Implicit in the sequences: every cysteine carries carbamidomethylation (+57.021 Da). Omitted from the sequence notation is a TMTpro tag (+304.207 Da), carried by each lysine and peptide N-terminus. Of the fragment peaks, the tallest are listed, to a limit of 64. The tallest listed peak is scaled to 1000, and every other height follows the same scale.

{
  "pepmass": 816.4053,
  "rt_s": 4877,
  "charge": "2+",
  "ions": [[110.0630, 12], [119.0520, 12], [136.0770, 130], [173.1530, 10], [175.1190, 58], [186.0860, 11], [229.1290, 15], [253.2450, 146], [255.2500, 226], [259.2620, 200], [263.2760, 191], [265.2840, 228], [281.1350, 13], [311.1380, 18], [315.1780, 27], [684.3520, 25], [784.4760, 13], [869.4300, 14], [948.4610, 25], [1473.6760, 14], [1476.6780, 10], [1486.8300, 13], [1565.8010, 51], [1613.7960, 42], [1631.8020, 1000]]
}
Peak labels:
y(1) +R 175.1190
y(7) 948.4610
b(3) +TYD 684.3520
b(5) +QG 869.4300
precursor 1631.8020
Y immonium 136.0770
Candidate: TYDQGYVYYR
Conf.: fairly high
Also possible: none
Chemical formula: C70[13C]7H107N15[15N]2O22; Precursor error: +0.5 ppm; Backbone bonds with an ion: 3 of 9; From protein: protein-lysine 6-oxidase (Loxl1, A0A8C2MFG0); Protein positions: 198-207; Taxon: Cricetulus griseus; Measured neutral mass: 1630.796 Da; Order not fixed by the main ion series: T1-D3, Q4-G5, Y6-Y9

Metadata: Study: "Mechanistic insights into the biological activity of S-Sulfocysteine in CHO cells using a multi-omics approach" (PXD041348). Origin (species): Cricetulus griseus. Recorded for this sample: run type: fraction series; strain: CHO-K1 GS; material: cells; extract: tryptic peptides, high pH reversed-phase fraction; fraction: fraction 2. Peptides were produced with trypsin as the protease. MS instrument: timsTOF Pro.